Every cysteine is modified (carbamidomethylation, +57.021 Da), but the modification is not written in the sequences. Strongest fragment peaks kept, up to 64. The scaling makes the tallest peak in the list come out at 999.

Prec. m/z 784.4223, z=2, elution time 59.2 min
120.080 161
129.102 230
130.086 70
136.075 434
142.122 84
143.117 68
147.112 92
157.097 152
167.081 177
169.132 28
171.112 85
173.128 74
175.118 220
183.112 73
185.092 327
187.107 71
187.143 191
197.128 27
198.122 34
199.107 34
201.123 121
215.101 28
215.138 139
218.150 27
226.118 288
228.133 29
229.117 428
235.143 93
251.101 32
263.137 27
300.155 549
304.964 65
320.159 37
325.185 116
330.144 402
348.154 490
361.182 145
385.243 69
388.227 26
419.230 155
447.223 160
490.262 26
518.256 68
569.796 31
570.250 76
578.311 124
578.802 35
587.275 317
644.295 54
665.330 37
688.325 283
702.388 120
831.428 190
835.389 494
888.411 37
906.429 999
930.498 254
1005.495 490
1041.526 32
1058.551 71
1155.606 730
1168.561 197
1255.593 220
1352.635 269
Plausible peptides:
- LDALPQVESQVAAAR	0.99
PTMs: none
Chemical formula: C67H114N20O23
Theoretical neutral mass: 1566.8366 Da
Mass error: -4.2 ppm
Bonds covered: 9 of 14
Order not shown by the fragments: L1-D2, S9-V11
Interpreted peaks:
y1	175.118
y4	388.227
y7	702.388
y8	831.428
y9	930.498
y10	1058.551
y11	1155.606
y11^2	578.311
b2	229.117
b3	300.155
y10-NH3	1041.526
y11-NH3^2	569.796
a2	201.123
internal PQV	325.185

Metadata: Derived from Mus musculus. Recorded for this sample: material: male germ cells; fraction: fraction 2. For digestion, trypsin was used. Precursors were fragmented using HCD; instrument: Q Exactive HF.